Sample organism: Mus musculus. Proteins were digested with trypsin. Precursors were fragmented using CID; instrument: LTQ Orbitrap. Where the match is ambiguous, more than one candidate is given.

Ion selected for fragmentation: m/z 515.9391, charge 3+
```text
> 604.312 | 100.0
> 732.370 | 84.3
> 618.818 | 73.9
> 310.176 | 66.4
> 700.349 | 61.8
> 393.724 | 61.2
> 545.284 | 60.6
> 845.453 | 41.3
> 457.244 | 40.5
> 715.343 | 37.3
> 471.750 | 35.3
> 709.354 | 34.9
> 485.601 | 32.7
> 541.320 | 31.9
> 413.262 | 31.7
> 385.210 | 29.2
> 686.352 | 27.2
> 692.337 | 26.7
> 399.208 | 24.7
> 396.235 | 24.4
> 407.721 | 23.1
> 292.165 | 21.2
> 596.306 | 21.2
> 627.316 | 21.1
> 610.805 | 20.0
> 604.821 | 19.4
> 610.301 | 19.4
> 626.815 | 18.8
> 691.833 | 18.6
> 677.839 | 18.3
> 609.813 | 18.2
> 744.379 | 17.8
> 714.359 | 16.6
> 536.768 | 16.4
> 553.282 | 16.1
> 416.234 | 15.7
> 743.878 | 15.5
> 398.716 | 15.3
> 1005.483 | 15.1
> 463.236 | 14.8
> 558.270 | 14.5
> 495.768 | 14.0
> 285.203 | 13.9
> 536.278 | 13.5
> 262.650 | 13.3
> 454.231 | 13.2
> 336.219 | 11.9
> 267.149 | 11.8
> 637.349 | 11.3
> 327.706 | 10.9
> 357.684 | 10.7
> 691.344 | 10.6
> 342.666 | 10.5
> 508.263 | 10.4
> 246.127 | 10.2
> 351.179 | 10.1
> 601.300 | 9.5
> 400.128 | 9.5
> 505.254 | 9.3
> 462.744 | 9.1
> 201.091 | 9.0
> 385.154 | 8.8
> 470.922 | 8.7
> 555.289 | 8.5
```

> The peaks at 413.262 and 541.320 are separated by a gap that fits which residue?
Gap: 128.058 | Match: glutamine (Q) | Residue mass: 128.059

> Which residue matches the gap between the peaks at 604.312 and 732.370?
Delta = 128.058; match: glutamine (Q) (residue mass 128.059).

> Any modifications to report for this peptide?
Yes, the peptide carries carbamidomethylation on C5.

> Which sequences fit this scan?
RKQQC(cam)LQFFYK [secure, 99%]

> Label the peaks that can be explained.
262.650,b4-NH3 2+
285.203,b2
292.165,y2-H2O
310.176,y2
342.666,b5-NH3 2+
351.179,b5 2+
396.235,b3-NH3
398.716,b6-H2O 2+
399.208,b6-NH3 2+
407.721,b6 2+
413.262,b3
457.244,y3
462.744,b7-H2O 2+
463.236,b7-NH3 2+
471.750,b7 2+
536.278,b8-H2O 2+
536.768,b8-NH3 2+
541.320,b4
545.284,b8 2+
604.312,y4
609.813,b9-H2O 2+
610.301,b9-NH3 2+
610.805,b9-NH3 2+ isotope
618.818,b9 2+
691.344,b10-H2O 2+
691.833,b10-NH3 2+
692.337,b10-NH3 2+ isotope
700.349,b10 2+
715.343,y5-NH3
732.370,y5
845.453,y6
1005.483,y7

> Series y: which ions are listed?
y2, y3, y4, y5, y6 and y7.